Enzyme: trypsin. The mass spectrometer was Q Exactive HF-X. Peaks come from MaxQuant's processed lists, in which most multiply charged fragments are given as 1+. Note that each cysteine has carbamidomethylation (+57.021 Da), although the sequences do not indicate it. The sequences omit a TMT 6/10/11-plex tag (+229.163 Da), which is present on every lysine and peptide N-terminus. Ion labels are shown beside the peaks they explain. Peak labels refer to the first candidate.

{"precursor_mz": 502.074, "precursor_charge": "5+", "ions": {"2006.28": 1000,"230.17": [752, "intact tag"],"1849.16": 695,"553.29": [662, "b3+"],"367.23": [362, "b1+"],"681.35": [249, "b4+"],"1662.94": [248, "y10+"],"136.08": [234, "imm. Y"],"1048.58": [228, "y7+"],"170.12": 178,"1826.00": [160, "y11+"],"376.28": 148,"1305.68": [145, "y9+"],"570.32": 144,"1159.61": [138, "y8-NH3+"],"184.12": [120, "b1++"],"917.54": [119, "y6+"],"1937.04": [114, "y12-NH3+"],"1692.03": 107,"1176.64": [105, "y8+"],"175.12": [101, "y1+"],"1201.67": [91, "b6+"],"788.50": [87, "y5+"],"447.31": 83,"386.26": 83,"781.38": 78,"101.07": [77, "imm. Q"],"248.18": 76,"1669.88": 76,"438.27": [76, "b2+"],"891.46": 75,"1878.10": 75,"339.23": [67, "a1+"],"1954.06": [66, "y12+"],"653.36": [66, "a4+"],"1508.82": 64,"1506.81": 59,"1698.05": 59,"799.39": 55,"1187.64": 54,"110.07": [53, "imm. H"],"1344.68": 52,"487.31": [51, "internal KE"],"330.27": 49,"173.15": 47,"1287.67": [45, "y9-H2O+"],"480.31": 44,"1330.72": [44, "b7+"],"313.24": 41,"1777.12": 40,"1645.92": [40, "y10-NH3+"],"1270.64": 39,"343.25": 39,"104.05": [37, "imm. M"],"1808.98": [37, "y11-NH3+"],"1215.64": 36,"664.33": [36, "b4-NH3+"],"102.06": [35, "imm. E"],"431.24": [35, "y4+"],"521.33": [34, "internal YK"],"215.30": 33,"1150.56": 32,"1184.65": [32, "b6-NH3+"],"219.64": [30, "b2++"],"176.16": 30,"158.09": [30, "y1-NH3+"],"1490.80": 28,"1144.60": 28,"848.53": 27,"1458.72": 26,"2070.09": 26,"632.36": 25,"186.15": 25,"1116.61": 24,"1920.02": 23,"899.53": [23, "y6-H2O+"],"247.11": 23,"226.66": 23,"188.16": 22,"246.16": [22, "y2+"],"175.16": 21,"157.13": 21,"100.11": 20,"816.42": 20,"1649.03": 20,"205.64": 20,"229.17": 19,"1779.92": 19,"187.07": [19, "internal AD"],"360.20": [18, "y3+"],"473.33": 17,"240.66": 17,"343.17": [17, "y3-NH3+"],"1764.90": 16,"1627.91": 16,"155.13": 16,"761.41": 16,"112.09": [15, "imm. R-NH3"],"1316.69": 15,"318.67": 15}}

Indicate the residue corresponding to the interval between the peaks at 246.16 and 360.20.
The gap comes to 114.04. The residue that fits is asparagine (N), residue mass 114.04.

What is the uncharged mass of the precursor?
The m/z less the proton mass (1.00728), all multiplied by 5, is 2505.334 Da.

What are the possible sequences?
1) HADQYKEQMEKANAR [0.99]